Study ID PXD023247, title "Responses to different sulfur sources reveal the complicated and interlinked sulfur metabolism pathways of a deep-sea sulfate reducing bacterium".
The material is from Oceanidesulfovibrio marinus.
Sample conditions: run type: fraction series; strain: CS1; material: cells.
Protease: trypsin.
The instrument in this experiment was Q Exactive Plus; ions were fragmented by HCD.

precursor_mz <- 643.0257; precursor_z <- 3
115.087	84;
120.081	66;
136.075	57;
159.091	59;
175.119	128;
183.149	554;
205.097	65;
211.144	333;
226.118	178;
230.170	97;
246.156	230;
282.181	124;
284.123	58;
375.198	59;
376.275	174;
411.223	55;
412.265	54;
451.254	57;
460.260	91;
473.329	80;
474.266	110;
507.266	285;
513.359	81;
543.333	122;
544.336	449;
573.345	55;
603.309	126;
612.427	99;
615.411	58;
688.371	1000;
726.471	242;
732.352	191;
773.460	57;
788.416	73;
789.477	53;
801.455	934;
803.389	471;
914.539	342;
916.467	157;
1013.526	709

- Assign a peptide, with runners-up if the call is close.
  [TMT6plex]-TEIDLIPLAEEVEAR
Assignment confidence: firm

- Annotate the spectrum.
  175.119: y1
183.149: internal IP-CO
211.144: internal IP
230.170: cleaved tag
246.156: y2
282.181: internal PLA
375.198: y3
411.223: internal PLAE
460.260: b2
474.266: y4
507.266: y9²⁺
573.345: b3
603.309: y5
688.371: b4
732.352: y6
773.460: a5
801.455: b5
803.389: y7
914.539: b6
916.467: y8
1013.526: y9